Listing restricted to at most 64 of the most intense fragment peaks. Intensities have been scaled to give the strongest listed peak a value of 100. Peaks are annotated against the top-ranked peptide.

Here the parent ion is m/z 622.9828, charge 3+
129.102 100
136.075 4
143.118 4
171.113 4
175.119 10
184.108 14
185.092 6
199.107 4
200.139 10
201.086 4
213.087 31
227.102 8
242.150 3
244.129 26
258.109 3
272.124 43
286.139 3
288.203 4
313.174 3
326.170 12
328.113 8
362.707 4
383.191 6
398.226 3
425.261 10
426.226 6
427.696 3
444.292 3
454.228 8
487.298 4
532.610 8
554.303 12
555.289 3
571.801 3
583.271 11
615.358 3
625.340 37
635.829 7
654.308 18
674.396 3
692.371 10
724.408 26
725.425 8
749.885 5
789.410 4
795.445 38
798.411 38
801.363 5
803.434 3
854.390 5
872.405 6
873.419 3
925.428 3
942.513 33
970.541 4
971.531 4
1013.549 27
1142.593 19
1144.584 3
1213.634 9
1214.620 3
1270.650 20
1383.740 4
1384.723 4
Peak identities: 129.10 a1, 143.12 int LG-CO, 171.11 int LG, 175.12 y1, 185.09 int DP-CO, 201.09 int AE, 213.09 int DP, 242.15 int LGA, 244.13 a2, 258.11 int GAE, 272.12 b2, 286.14 int DLG, 288.20 y2, 313.17 y5++, 326.17 int PDL, 328.11 int DPD, 362.71 y6++, 383.19 int PDLG, 398.23 y7++, 425.26 y3, 454.23 int PDLGA, 532.61 y15+++, 554.30 y4, 571.80 y10++, 583.27 int PDLGAE, 625.34 y5, 635.83 y12++, 654.31 b6, 692.37 y13++, 724.41 y6, 749.89 y14++, 789.41 y15-H2O++, 795.45 y7, 798.41 y15++, 854.39 b8, 925.43 b9, 942.51 y8, 1013.55 y9, 1142.59 y10, 1213.63 y11, 1270.65 y12, 1383.74 y13
Ranked matches: {"(+57.02)-VDPDLGAEAFAVAEHLR": "60%", "VD(+57.02)PDLGAEAFAVAEHLR": "15%"}
Same sequence; the site is what is uncertain.
Precursor neutral mass: 1865.927 Da

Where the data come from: Conditions of this sample: organism: Synechococcus; treatment: uninfected. Enzymatic digestion was performed using trypsin. Mass spectrometer Q Exactive, fragmentation HCD.